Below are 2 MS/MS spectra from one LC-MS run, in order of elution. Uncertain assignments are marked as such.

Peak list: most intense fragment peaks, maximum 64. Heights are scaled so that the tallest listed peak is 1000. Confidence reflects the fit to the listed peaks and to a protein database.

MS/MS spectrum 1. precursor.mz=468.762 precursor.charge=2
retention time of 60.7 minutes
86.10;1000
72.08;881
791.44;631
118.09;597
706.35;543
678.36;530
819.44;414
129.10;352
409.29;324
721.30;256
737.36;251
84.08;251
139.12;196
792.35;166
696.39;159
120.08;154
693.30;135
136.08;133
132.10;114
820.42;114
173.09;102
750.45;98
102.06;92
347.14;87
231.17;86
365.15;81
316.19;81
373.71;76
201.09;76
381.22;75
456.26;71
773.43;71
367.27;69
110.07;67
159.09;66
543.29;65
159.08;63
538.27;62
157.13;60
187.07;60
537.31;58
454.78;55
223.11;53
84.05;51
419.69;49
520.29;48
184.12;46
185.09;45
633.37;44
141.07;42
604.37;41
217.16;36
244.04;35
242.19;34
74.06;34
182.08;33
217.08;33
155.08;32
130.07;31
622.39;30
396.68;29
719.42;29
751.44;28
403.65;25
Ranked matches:
- GELRSYLV (0.80)
Marked peaks: imm V 72.08, imm E-H2O 84.05, imm L/I 86.10, imm E 102.06, y_1 118.09, imm Y 136.08, a_2 159.08, b_2 187.07, y_2 231.17, b_4 456.26, internal LRSY 520.29, b_5 543.29, b_6 706.35, y_6 750.45, a_7 791.44, b_7 819.44

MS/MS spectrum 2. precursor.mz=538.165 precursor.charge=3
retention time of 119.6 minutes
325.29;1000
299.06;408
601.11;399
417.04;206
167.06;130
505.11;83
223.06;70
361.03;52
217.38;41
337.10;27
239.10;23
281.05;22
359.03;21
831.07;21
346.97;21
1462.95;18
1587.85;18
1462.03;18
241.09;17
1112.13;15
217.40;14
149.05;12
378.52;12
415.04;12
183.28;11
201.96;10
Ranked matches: unassigned

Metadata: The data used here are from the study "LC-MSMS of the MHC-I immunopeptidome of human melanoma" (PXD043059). The sample derives from Homo sapiens. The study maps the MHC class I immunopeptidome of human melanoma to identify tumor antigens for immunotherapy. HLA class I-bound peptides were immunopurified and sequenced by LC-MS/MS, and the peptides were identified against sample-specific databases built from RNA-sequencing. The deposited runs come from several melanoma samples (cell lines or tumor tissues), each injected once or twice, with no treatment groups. The sample: extract: MHC class I immunoprecipitated peptides. Protease: none. Which instrument? orbitrap.